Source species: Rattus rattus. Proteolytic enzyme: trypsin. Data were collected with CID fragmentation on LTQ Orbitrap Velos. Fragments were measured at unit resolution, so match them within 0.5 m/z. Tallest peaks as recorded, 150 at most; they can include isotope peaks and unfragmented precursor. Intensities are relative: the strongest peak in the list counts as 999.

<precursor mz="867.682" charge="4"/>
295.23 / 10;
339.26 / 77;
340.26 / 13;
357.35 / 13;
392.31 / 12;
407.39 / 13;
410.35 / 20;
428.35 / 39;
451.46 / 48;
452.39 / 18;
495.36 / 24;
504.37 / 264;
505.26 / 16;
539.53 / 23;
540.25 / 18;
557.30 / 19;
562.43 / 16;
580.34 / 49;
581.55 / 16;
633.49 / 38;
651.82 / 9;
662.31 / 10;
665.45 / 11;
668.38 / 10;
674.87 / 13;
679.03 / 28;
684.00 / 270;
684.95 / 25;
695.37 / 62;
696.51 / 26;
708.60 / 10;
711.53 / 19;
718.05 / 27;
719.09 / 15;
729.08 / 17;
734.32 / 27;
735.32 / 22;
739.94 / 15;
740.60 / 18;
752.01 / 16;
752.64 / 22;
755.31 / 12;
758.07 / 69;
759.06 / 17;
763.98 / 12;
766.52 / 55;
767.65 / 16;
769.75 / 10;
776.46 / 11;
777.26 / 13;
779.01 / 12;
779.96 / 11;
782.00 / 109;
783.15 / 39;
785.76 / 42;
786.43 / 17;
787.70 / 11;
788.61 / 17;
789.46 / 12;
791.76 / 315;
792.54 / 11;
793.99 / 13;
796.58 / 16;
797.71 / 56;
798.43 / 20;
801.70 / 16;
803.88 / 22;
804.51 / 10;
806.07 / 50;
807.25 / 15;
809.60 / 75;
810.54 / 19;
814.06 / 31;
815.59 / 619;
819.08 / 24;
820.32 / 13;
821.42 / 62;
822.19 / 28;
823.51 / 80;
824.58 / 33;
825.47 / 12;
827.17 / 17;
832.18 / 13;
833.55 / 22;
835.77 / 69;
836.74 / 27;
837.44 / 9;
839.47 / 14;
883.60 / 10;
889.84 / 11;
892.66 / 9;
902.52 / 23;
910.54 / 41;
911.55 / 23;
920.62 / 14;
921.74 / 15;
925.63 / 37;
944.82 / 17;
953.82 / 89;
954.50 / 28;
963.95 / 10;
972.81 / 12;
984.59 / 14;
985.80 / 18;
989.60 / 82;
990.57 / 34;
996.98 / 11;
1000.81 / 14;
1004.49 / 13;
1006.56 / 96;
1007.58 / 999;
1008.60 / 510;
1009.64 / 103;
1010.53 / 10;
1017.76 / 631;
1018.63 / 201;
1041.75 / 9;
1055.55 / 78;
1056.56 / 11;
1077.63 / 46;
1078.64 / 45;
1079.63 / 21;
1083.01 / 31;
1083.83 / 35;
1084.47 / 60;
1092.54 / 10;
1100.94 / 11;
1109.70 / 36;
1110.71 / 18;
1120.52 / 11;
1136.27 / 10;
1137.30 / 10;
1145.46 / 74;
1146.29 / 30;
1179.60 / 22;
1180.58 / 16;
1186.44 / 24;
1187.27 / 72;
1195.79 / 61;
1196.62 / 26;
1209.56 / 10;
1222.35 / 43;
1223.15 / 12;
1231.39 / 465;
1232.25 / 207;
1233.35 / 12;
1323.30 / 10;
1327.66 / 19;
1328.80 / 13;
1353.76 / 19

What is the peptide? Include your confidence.
(ac)-M(ox)EEGGRDK(itraq8)TPVQSQQPSATAPSGADEK(itraq8) [confident]

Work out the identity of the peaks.
451.46 [y(1)], 452.39 [y(1) iso1], 504.37 [y(7)++], 580.34 [y(2)], 684.00 [b(9)++], 695.37 [y(3)], 696.51 [y(3) iso1], 766.52 [y(4)], 767.65 [y(4) iso1], 782.00 [y(13)++ or b(11)++], 823.51 [y(5)], 824.58 [y(5) iso1], 833.55 [b(7)], 910.54 [y(6)], 911.55 [y(6) iso1], 953.82 [y(16)++ or b(14)++], 989.60 [y(7)-H2O], 1006.56 [b(26)+++], 1007.58 [y(7)], 1008.60 [y(7) iso1], 1017.76 [b(15)++], 1109.70 [b(17)++], 1179.60 [y(9)], 1180.58 [y(9) iso1], 1195.79 [b(19)++], 1231.39 [b(20)++]

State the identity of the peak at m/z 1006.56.
The ion observed at m/z 1006.56 is b(26)+++. It represents the first 26 residues (MEEGGRDKTPVQSQQPSATAPSGADE), charge 3+.

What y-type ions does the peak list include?
y1, y2, y3, y4, y5, y6, y7 and y9.

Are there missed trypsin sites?
2 found, after R6 and K8.